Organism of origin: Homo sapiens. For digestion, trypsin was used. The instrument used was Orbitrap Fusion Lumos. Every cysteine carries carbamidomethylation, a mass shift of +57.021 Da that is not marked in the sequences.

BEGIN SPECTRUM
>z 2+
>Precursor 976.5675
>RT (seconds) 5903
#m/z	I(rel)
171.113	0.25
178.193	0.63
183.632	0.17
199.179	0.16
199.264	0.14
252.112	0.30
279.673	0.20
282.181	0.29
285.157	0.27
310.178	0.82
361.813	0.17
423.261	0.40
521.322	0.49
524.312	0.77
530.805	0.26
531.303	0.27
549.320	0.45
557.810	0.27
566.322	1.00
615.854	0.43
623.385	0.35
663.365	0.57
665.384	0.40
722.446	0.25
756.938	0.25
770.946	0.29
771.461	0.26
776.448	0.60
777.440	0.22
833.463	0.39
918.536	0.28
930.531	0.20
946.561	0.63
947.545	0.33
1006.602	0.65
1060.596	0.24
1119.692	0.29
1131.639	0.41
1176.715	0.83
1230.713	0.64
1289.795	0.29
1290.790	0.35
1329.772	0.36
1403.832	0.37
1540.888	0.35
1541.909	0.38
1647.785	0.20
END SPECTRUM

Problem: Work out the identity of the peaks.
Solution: b2 (171.113), internal-HN (252.112), internal-NLG (285.157), y2 (310.178), y3 (423.261), a5 (521.322), y4 (524.312), b11++ (530.805), b5-H2O (531.303), b5 (549.320), b12-NH3++ (557.810), b12++ (566.322), b13++ (615.854), y5 (623.385), b6 (663.365), b14++ (665.384), y6 (722.446), b16-NH3++ (756.938), y15++ (770.946), b7 (776.448), b8 (833.463), y18-NH3++ (918.536), b9 (946.561), y10 (1006.602), b11 (1060.596), y11 (1119.692), b12 (1131.639), y12 (1176.715), b13 (1230.713), y13 (1289.795), y13 isotope (1290.790), b14 (1329.772), y14 (1403.832), y15 (1540.888)

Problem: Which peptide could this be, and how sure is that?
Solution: VALQHNLGIGGAVVVTLYK
Match probability: 0.99